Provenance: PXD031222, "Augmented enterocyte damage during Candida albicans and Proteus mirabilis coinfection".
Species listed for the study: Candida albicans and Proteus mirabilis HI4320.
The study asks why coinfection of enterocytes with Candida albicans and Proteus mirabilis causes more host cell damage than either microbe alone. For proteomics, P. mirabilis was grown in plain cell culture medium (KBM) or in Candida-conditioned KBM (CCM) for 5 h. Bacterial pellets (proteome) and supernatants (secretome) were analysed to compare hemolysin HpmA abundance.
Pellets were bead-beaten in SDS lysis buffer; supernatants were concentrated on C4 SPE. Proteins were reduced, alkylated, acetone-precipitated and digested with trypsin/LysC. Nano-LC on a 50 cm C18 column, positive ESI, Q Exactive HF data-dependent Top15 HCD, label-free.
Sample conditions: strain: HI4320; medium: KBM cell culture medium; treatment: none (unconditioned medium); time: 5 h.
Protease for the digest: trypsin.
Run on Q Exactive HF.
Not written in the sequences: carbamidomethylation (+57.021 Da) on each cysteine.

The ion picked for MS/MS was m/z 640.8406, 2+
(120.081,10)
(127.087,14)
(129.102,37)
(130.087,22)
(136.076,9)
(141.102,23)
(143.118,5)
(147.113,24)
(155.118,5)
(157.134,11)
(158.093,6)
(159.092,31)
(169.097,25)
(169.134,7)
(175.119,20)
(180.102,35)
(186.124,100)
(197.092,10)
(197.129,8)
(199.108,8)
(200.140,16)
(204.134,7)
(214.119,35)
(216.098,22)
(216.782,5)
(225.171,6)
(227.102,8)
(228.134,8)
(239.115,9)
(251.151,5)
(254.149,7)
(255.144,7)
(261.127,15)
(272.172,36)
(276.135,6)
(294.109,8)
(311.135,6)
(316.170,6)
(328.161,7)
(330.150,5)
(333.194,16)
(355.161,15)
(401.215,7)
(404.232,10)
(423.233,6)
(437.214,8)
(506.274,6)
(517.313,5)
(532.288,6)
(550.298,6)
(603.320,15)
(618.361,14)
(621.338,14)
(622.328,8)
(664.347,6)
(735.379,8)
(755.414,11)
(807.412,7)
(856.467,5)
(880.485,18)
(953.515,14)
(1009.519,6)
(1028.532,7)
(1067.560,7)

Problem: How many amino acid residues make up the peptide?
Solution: 11 residues.

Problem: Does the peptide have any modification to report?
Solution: No, none.

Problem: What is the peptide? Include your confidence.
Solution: NVNPTHTLAWK
Certainty: firm

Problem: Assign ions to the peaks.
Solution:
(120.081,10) ?
(127.087,14) ?
(129.102,37) y1-H2O
(130.087,22) y1-NH3
(136.076,9) ?
(141.102,23) ?
(143.118,5) ?
(147.113,24) y1
(155.118,5) ?
(157.134,11) ?
(158.093,6) ?
(159.092,31) W immonium
(169.097,25) ?
(169.134,7) ?
(175.119,20) ?
(180.102,35) ?
(186.124,100) a2
(197.092,10) b2-NH3
(197.129,8) ?
(199.108,8) ?
(200.140,16) ?
(204.134,7) ?
(214.119,35) b2
(216.098,22) ?
(216.782,5) ?
(225.171,6) ?
(227.102,8) ?
(228.134,8) ?
(239.115,9) ?
(251.151,5) ?
(254.149,7) ?
(255.144,7) ?
(261.127,15) ?
(272.172,36) ?
(276.135,6) ?
(294.109,8) ?
(311.135,6) b3-NH3
(316.170,6) y2-NH3
(328.161,7) b3
(330.150,5) ?
(333.194,16) y2
(355.161,15) ?
(401.215,7) ?
(404.232,10) y3
(423.233,6) internal HTLA
(437.214,8) internal PTHT
(506.274,6) ?
(517.313,5) y4
(532.288,6) ?
(550.298,6) internal PTHTL
(603.320,15) ?
(618.361,14) y5
(621.338,14) internal PTHTLA
(622.328,8) ?
(664.347,6) ?
(735.379,8) ?
(755.414,11) y6
(807.412,7) ?
(856.467,5) y7
(880.485,18) ?
(953.515,14) y8
(1009.519,6) ?
(1028.532,7) ?
(1067.560,7) y9

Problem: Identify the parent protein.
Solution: Glucose-6-phosphate isomerase (pgi, B4EYR8, Proteus mirabilis), residues 3 to 13.

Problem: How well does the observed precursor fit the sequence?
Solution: Theory gives m/z 640.8409; the error is then -0.5 ppm.

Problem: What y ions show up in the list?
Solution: y1, y2, y3, y4, y5, y6, y7, y8 and y9.

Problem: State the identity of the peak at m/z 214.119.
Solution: The m/z 214.119 peak is b2, meaning the first 2 residues (NV), charge 1+.